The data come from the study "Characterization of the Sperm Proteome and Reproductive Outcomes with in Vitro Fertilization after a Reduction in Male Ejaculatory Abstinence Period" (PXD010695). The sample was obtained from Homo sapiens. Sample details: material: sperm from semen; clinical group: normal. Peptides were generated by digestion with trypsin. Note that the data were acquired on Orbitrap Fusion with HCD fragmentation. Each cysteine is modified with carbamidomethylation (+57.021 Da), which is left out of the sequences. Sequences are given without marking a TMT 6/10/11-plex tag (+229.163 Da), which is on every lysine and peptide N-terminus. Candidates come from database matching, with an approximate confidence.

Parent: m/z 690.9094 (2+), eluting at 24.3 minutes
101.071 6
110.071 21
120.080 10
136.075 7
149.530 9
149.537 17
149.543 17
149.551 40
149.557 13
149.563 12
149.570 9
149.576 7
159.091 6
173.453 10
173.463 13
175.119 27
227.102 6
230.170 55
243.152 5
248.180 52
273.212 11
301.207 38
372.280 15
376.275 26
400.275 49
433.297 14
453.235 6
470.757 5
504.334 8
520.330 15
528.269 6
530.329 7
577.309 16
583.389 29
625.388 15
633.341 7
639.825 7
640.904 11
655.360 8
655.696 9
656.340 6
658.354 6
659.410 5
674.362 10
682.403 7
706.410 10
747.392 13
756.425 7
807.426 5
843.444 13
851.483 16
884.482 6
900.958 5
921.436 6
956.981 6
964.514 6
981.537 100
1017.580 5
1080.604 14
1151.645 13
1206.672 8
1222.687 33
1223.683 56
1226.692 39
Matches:
#1 AVPGAPELLER - 99%
Calculated monoisotopic mass: 1379.7976 Da
Precursor mass error: +4.8 ppm
Explained intensity: 35%
Taxon: Homo sapiens
Observed mass: 1379.804 Da
Peak annotations: y(9) at 981.54, cleaved tag at 230.17, b(2) at 400.28, b(1) at 301.21, y(1) at 175.12, b(7) at 851.48, b(5) at 625.39, a(2) at 372.28, y(10) at 1080.60, a(1) at 273.21, y(4) at 530.33, y(6) at 756.43, y(9)-NH3 at 964.51, y(8) at 884.48